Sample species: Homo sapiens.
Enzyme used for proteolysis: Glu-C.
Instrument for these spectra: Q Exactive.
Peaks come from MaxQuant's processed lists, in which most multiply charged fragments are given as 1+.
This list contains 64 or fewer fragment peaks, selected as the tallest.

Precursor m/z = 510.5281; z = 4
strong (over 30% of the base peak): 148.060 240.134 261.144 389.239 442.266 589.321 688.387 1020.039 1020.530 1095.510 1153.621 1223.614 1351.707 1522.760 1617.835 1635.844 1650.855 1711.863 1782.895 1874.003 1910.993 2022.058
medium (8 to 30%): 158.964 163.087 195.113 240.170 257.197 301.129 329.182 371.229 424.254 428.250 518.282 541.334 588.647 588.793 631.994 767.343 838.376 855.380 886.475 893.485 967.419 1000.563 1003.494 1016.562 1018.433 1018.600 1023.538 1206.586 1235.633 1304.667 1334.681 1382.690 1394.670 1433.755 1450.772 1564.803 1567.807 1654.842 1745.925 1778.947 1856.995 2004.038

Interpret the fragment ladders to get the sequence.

At charge 4+, a precursor m/z of 510.5281 gives a neutral mass of 2038.083 Da.

In the y series, reading runs from the C-terminus and begins at water plus a proton (19.018):
y1 148.060: +129.042 = E
y2 261.144: +113.084 = L/I
y3 389.239: +128.095 = K
y4 518.282: +129.043 = E
y5 589.321: +71.039 = A
y6 688.387: +99.066 = V
y? 1016.562: +328.175 = residues left unassigned
y? 1153.621: +137.059 = H
y? 1382.690: +229.069 = a gap, perhaps D + N
y? 1567.807: +185.117 = a gap, perhaps G + K
y? 1654.842: +87.035 = S
y? 1711.863: +57.021 = G
y? 1782.895: +71.032 = A
y? 1910.993: +128.098 = K
The last y ion falls 128.10 short of MH+, which corresponds to K

b series from the N-terminal end, starting value H+ (1.007):
b2 257.197: +256.190 = a mass that would fit K + K
b? 886.475: +629.278 = residues left unassigned
b? 1023.538: +137.063 = H
b? 1223.614: +200.076 = a gap, perhaps A + E
b? 1351.707: +128.093 = K
b? 1450.772: +99.065 = V
b? 1650.855: +200.083 = a gap, perhaps A + E
b? 1778.947: +128.092 = K
The last b ion falls 242.13 short of MH+ minus water, which corresponds to a gap, perhaps E + L/I, or K + N

Reading, N- to C-terminus: KKAGS{185.117}{229.069}H{200.076}KVAEKLE (unresolved stretches are given as masses). Leu and Ile weigh the same, so both are written L.

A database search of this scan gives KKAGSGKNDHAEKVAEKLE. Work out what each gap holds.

GK weighs 185.116, for the gap of 185.117.
ND weighs 229.070, for the gap of 229.069.
AE weighs 200.080, for the gap of 200.076.
Calculated mass 2038.081 Da; observed 2038.083 Da.

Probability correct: 99%
Ion assignments: 148.060 [y1], 240.170 [b2-NH3], 257.197 [b2], 261.144 [y2], 329.182 [internal AEK], 371.229 [y3-H2O], 389.239 [y3], 428.250 [internal AEKV], 442.266 [internal AEKL], 518.282 [y4], 589.321 [y5], 688.387 [y6], 886.475 [b9], 1016.562 [y9], 1023.538 [b10], 1153.621 [y10], 1206.586 [b12-NH3], 1223.614 [b12], 1334.681 [b13-NH3], 1351.707 [b13], 1382.690 [y12], 1433.755 [b14-NH3], 1450.772 [b14], 1567.807 [y14], 1650.855 [b16], 1654.842 [y15], 1711.863 [y16], 1778.947 [b17], 1782.895 [y17], 1910.993 [y18]